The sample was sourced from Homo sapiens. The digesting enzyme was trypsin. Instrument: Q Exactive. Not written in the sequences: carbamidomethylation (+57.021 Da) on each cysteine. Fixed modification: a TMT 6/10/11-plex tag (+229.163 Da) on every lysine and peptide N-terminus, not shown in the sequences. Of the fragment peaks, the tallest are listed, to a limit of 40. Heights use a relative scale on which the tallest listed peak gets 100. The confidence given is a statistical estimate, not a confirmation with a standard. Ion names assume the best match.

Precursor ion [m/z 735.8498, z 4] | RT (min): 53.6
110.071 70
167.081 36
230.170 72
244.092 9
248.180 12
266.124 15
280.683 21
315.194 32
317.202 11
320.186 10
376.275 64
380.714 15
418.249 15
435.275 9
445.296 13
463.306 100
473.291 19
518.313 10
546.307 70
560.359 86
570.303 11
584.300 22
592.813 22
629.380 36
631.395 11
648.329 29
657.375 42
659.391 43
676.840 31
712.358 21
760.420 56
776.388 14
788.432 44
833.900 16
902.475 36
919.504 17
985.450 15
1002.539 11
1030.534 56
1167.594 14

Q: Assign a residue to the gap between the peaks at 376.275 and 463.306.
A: The interval measures 87.031 and matches serine (S), residue mass 87.032.

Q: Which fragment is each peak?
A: 110.071 Imm-H; 230.170 tag ion; 244.092 internal-EN; 266.124 internal-QH; 280.683 y3^2; 315.194 y4-H3PO4^2; 317.202 b1; 376.275 y1; 380.714 y5-H3PO4^2; 418.249 b2; 445.296 y2-H2O; 463.306 y2; 518.313 a3; 546.307 b3; 560.359 y3; 584.300 b8^2; 629.380 y4-H3PO4; 631.395 a4; 648.329 b9^2; 659.391 b4; 676.840 b10^2; 712.358 b11^2; 760.420 y5-H3PO4; 776.388 b12^2; 788.432 b5; 833.900 b13^2; 902.475 b6; 985.450 b16^2; 1002.539 a7; 1030.534 b7; 1167.594 b8

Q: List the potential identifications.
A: STQIENQHQGAQDTSDLMS(+79.97)PSK, almost certain

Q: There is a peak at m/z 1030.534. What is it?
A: Ion b7 is the peak at m/z 1030.534: the first 7 residues (STQIENQ), charge 1+.